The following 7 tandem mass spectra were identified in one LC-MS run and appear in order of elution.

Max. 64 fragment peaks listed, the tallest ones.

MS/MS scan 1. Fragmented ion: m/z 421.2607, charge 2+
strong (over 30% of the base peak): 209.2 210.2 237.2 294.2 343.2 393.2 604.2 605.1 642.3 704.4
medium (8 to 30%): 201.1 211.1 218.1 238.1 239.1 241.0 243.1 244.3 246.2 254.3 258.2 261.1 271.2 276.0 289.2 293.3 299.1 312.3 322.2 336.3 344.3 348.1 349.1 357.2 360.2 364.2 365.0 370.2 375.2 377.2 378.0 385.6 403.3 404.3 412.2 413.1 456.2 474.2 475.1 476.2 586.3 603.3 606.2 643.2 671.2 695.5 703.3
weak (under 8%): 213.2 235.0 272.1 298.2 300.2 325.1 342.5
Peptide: AKGELPVK [confident]
Chemical formula: C38H68N10O11
Calculated mass: 840.5069 Da
Bond coverage: 5 of 7
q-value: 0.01
Protein: Sporulation kinase E (kinE, O31661)
Residues the ladder does not order: A1-K2, G3-E4
Peak identities:
m/z 246.2: y(2)
m/z 325.1: y(3)-H2O
m/z 343.2: y(3)
m/z 412.2: precursor-H2O++
m/z 456.2: y(4)
m/z 642.3: y(6)
m/z 643.2: y(6) isotope
m/z 695.5: b(7)

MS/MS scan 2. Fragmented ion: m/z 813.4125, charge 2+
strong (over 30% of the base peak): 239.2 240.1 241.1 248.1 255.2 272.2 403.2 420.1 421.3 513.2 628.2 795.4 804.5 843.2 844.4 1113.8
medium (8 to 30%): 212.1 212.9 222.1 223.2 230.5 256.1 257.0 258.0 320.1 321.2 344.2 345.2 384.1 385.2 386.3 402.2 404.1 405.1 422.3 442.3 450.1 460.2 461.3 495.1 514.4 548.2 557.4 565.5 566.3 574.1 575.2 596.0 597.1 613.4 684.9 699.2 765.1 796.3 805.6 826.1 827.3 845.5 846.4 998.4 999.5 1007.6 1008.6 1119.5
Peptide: VRGHGGYVGDDQIPR [confident]
Chemical formula: C69H108N24O22
Calculated mass: 1624.8070 Da
Bond coverage: 6 of 14
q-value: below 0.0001
Protein: 1,4-dihydroxy-2-naphthoyl-CoA synthase (menB, P23966)
Residues the ladder does not order: V1-R2, G3-G5, G6-D10, P14-R15
Peak identities:
m/z 239.2: b(2)-NH3
m/z 256.1: b(2)
m/z 272.2: y(2)
m/z 385.2: y(3)
m/z 450.1: b(4) or y(8)++
m/z 513.2: y(4)
m/z 514.4: y(4) isotope
m/z 557.4: b(11)++
m/z 628.2: y(5)
m/z 804.5: precursor-H2O++
m/z 998.4: b(10)
m/z 999.5: b(10) isotope
m/z 1119.5: y(10)

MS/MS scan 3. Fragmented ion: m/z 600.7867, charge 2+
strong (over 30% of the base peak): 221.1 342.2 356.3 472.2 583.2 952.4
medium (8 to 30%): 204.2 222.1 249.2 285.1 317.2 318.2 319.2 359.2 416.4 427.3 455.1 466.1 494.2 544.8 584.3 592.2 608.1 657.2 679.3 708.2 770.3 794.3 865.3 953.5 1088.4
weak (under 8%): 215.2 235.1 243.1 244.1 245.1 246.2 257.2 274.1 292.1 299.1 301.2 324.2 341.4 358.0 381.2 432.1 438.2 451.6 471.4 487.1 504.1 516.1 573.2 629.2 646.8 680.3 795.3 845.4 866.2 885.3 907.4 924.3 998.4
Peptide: TFSADANGYVR [confident]
Chemical formula: C52H77N15O18
Calculated mass: 1199.5571 Da
Bond coverage: 7 of 10
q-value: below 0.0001
Protein: Polyketide synthase PksJ (pksJ, P40806)
Residues the ladder does not order: T1-F2, G8-Y9, V10-R11
Peak identities:
m/z 221.1: a(2)
m/z 249.2: b(2)
m/z 257.2: y(2)-NH3
m/z 274.1: y(2)
m/z 494.2: y(4)
m/z 504.1: b(5)-H2O
m/z 608.1: y(5)
m/z 679.3: y(6)
m/z 680.3: y(6) isotope
m/z 794.3: y(7)
m/z 795.3: y(7) isotope
m/z 865.3: y(8)
m/z 866.2: y(8) isotope
m/z 952.4: y(9)
m/z 953.5: y(9) isotope
m/z 998.4: a(10)

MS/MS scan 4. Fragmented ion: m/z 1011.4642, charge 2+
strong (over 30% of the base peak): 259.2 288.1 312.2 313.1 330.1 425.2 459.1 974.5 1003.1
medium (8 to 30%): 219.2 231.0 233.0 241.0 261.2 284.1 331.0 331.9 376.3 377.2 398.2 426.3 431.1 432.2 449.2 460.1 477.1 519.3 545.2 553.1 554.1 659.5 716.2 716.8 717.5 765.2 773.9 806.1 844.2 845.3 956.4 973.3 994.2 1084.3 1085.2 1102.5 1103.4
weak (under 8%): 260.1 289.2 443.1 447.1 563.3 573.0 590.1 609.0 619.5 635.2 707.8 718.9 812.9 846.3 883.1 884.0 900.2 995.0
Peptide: EEAFLDTNEEQYQHLR [confident]
Chemical formula: C87H128N24O32
Calculated mass: 2020.9126 Da
Bond coverage: 13 of 15
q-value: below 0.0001
Protein: Uncharacterized protein YunG (yunG, O32136)
Residues the ladder does not order: L15-R16
Peak identities:
m/z 231.0: a(2)
m/z 241.0: b(2)-H2O
m/z 259.2: b(2)
m/z 288.1: y(2)
m/z 312.2: b(3)-H2O
m/z 330.1: b(3)
m/z 425.2: y(3)
m/z 426.3: y(3) isotope
m/z 449.2: a(4)
m/z 459.1: b(4)-H2O
m/z 460.1: b(4)-H2O isotope
m/z 477.1: b(4)
m/z 553.1: y(4)
m/z 590.1: b(5)
m/z 609.0: y(9)++
m/z 659.5: y(10)++
m/z 707.8: y(11)-H2O++
m/z 716.2: y(5)
m/z 716.8: y(11)++
m/z 806.1: b(7)
m/z 844.2: y(6)
m/z 956.4: y(7)-NH3
m/z 973.3: y(7)
m/z 1084.3: y(8)-H2O
m/z 1085.2: y(8)-H2O isotope
m/z 1102.5: y(8)

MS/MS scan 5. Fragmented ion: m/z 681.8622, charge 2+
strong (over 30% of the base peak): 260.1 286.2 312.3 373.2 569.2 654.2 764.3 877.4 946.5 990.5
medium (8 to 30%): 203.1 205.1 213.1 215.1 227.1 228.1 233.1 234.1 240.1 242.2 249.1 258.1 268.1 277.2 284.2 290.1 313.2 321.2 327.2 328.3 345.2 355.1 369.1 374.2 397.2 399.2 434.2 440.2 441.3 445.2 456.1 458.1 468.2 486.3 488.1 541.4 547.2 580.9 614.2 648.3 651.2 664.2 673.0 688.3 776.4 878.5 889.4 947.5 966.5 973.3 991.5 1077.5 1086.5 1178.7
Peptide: SDGLLLLYDPEK [confident]
Chemical formula: C62H99N13O21
Calculated mass: 1361.7078 Da
Bond coverage: 7 of 11
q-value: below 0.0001
Protein: UPF0398 protein YpsA (ypsA, P50838)
Residues the ladder does not order: S1-D2, D9-K12
Peak identities:
m/z 203.1: b(2)
m/z 258.1: y(2)-H2O
m/z 260.1: b(3)
m/z 345.2: a(4)
m/z 355.1: b(4)-H2O or y(3)-H2O
m/z 373.2: y(3) or b(4)
m/z 468.2: b(5)-H2O
m/z 486.3: b(5)
m/z 488.1: y(4)
m/z 580.9: y(10)++
m/z 651.2: y(5)
m/z 673.0: precursor-H2O++
m/z 764.3: y(6)
m/z 877.4: y(7)
m/z 878.5: y(7) isotope
m/z 990.5: y(8)
m/z 991.5: y(8) isotope
m/z 1086.5: y(9)-NH3

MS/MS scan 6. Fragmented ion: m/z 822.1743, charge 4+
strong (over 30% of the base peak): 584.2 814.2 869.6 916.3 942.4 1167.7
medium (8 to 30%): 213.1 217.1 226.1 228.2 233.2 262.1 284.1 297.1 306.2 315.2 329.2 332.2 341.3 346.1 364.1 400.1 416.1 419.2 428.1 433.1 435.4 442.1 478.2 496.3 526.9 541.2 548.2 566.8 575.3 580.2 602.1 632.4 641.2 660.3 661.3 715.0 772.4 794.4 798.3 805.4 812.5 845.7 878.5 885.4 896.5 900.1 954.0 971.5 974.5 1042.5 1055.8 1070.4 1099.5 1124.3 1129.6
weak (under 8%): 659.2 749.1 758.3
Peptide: VTNLLIVVSTHGEGEPPDNALSFHEFLHGR [probable]
Chemical formula: C147H225N41O45
Calculated mass: 3284.6578 Da
Bond coverage: 6 of 29
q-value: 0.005
Protein: Sulfite reductase [NADPH] flavoprotein alpha-component (cysJ, O32214)
Residues the ladder does not order: V1-N3, I6-L21, F23-H24, E25-R30
Peak identities:
m/z 297.1: b(3)-H2O
m/z 315.2: b(3)
m/z 428.1: b(4)
m/z 541.2: b(5)
m/z 758.3: y(6)
m/z 878.5: y(7)-NH3 or y(24)+++
m/z 1042.5: y(8)
m/z 1129.6: y(9)

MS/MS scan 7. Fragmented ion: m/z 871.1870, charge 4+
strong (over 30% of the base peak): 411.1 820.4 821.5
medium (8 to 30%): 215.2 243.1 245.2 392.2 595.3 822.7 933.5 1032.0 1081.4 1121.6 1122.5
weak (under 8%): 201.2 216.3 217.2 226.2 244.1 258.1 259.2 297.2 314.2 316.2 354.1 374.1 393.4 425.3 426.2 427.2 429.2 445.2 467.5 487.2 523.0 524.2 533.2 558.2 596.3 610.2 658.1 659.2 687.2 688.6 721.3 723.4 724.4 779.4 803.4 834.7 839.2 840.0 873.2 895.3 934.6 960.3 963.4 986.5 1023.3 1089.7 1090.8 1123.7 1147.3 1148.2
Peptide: IEADEELYLIDVREDEEVAEGMIPQAVHIR [confident]
Chemical formula: C151H241N39O53S
Calculated mass: 3480.7083 Da
Bond coverage: 14 of 29
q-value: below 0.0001
Protein: Putative sulfurtransferase YtwF (ytwF, O32072)
Residues the ladder does not order: I1-E2, L7-Y8, L9-D15, E16-V18, A19-E20, G21-M22, A26-V27, H28-R30
Peak identities:
m/z 215.2: b(4)++ or a(2)
m/z 243.1: b(2)
m/z 314.2: b(3)
m/z 411.1: b(4)-H2O or y(7)++
m/z 425.3: y(3)
m/z 429.2: b(4)
m/z 558.2: b(5)
m/z 595.3: y(5)
m/z 596.3: y(5) isotope
m/z 687.2: b(6)
m/z 723.4: y(6)
m/z 820.4: y(7)
m/z 821.5: y(7) isotope
m/z 840.0: y(15)++
m/z 933.5: y(8)
m/z 934.6: y(8) isotope
m/z 963.4: b(8)
m/z 1081.4: b(18)++
m/z 1121.6: y(10)

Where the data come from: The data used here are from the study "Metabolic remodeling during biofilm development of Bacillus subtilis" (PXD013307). In terms of species, the sample is from Bacillus subtilis subsp. subtilis NCIB 3610 = ATCC 6051 = DSM 10. Proteins were cut into peptides with trypsin. Dissociation method: HCD. Fragment m/z values are accurate only to about 0.5.